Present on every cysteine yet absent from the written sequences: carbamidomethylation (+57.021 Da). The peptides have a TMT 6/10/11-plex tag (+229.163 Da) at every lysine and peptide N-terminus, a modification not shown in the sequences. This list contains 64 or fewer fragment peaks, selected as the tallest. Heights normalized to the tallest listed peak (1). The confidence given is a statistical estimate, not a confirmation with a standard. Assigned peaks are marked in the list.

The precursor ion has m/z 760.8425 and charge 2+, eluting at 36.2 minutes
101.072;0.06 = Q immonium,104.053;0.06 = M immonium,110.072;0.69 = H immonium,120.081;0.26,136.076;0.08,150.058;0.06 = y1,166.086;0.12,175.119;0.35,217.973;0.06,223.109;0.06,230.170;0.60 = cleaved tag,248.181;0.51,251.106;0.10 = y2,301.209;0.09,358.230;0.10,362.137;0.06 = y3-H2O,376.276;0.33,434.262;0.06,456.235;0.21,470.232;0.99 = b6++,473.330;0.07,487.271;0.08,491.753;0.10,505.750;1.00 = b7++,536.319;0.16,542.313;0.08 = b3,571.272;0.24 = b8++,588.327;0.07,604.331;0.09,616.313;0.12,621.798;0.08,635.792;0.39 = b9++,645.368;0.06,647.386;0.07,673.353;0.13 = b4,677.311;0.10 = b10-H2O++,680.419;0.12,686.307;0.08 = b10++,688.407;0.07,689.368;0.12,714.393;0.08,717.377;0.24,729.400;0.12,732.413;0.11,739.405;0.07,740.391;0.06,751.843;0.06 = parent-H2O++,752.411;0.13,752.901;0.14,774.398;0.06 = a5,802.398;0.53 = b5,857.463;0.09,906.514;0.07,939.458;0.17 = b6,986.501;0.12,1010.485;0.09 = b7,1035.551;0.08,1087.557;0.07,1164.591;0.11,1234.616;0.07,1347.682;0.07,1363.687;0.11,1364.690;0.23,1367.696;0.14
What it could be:
1) PSQMEHAMETM, probability 99%
Modified residues: only the fixed ones | Error: +2.1 ppm | Share of listed intensity explained: 50% | Bonds covered: 8 of 10 | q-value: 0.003 | From protein: Protein S100-A10 (S100a10, P05943) | Residues: 2-12 | Peptide ends: one end was not made by the enzyme

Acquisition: Sampled organism(s): Rattus norvegicus. Conditions of this sample: material: adenohypophysis; multiplexed conditions: negative control and GnRH (gonadorelin) treated. Digestion protease: trypsin. Fragmentation: HCD; instrument: Q Exactive HF.